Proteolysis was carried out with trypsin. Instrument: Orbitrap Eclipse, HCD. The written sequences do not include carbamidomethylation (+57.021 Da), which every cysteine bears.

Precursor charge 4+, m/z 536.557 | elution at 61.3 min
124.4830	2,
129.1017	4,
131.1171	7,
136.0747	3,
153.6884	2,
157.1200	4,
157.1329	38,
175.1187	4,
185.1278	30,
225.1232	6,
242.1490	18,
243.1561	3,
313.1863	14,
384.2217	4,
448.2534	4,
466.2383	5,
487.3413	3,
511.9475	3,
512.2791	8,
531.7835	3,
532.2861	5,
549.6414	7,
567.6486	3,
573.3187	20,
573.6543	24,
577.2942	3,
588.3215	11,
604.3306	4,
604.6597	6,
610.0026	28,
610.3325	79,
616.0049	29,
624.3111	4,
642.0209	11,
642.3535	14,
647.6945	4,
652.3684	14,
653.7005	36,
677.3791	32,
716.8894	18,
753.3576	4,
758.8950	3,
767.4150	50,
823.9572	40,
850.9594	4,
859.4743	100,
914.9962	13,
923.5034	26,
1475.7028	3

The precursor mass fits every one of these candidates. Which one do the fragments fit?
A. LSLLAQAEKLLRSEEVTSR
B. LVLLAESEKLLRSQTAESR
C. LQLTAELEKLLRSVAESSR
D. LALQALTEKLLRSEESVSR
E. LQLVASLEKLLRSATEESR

Choice D (LALQALTEKLLRSEESVSR).

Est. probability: 99%
Identified fragments:
ion	m/z
a2	157.1329
y1	175.1187
b2	185.1278
int LQ	242.1490
int ALQ	313.1863
int ALQA	384.2217
y4	448.2534
y13³⁺	511.9475
y9²⁺	531.7835
y14³⁺	549.6414
y15³⁺	573.3187
y15³⁺ M+1	573.6543
y5	577.2942
y10²⁺	588.3215
y16³⁺	616.0049
y11²⁺	652.3684
y17³⁺	653.7005
y18³⁺	677.3791
y12²⁺	716.8894
y13-NH3²⁺	758.8950
y13²⁺	767.4150
y14²⁺	823.9572
y15-NH3²⁺	850.9594
y15²⁺	859.4743
y16-NH3²⁺	914.9962
y16²⁺	923.5034